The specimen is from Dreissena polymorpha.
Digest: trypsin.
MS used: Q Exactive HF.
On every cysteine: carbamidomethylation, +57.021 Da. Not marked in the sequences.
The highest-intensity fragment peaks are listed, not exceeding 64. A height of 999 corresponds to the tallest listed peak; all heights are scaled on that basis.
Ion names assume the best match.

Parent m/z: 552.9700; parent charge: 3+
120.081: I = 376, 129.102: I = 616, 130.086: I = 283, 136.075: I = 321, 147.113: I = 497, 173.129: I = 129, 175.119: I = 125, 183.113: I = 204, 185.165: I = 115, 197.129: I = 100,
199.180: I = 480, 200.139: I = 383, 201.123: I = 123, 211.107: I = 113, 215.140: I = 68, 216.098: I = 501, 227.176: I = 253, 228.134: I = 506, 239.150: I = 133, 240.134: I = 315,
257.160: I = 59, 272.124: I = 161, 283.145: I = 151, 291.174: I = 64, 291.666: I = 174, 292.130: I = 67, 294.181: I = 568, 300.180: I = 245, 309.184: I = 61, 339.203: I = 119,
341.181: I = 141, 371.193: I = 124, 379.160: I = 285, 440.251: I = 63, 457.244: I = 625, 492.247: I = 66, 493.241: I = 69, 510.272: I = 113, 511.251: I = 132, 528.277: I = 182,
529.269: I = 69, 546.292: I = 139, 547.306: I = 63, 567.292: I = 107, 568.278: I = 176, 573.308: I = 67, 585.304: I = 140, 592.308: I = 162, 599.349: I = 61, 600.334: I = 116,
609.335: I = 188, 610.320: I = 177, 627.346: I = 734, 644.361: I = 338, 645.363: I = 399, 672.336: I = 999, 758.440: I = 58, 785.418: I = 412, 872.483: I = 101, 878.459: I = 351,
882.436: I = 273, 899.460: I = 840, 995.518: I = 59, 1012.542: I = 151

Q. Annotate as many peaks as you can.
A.
mz,ion
147.113,y1 +K
294.181,y2 +F
457.244,y3 +Y
585.304,y4 +Q
672.336,y5 +S
785.418,y6 +L
899.460,y7 +N
1012.542,y8 +I
257.160,b2 +QK
546.292,b5 +TST
645.363,b6 +V
758.440,b7 +I
872.483,b8 +N
129.102,y1-H2O
130.086,y1-NH3
567.292,y4-H2O
568.278,y4-NH3
882.436,y7-NH3
995.518,y8-NH3
547.306,y9-H2O²⁺
239.150,b2-H2O
240.134,b2-NH3
120.081,b2-H2O²⁺
341.181,b3-NH3
528.277,b5-H2O
627.346,b6-H2O
173.129,int. TV-CO
183.113,int. TV-H2O
200.139,int. IN-CO
201.123,int. TV
216.098,int. SQ
228.134,int. IN
292.130,int. QY
379.160,int. SQY
492.247,int. LSQY
136.075,immonium Y

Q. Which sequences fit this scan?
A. QKTSTVINLSQYFK (prob. 0.99)